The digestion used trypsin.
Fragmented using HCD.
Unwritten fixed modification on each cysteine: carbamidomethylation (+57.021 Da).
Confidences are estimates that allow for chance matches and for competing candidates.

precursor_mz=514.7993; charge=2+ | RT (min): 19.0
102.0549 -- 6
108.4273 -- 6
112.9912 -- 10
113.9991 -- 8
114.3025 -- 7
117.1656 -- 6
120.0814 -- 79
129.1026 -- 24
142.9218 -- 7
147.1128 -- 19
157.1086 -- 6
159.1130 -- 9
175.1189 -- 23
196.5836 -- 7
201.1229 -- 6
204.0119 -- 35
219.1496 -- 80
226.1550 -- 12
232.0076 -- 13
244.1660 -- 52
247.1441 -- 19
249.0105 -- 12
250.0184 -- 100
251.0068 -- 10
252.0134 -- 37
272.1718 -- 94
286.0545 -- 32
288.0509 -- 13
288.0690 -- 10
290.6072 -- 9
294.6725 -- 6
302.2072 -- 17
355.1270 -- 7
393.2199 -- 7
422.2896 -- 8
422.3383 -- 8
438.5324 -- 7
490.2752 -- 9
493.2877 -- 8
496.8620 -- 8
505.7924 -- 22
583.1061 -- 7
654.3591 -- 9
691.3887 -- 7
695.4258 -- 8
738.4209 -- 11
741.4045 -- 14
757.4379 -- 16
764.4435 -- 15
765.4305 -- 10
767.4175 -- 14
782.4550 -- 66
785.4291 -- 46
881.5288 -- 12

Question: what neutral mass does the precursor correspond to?
Subtract 1.00728 from the m/z and multiply the result by 2: 1027.584 Da.

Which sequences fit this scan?
FVSRPPTPK (prob. 0.99)

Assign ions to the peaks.
Imm-F (120.0814), y1-H2O (129.1026), y1 (147.1128), a2 (219.1496), y2-H2O (226.1550), y2 (244.1660), b2 (247.1441), b7++ (393.2199), b4 (490.2752), prec-H2O++ (505.7924), y6 (695.4258), a7 (757.4379), y7-H2O (764.4435), y7-NH3 (765.4305), b7-H2O (767.4175), y7 (782.4550), b7 (785.4291), y8 (881.5288)

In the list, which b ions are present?
b2, b4 and b7.

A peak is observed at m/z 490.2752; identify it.
m/z 490.2752 is identified as b4, representing the first 4 residues (FVSR), charge 1+.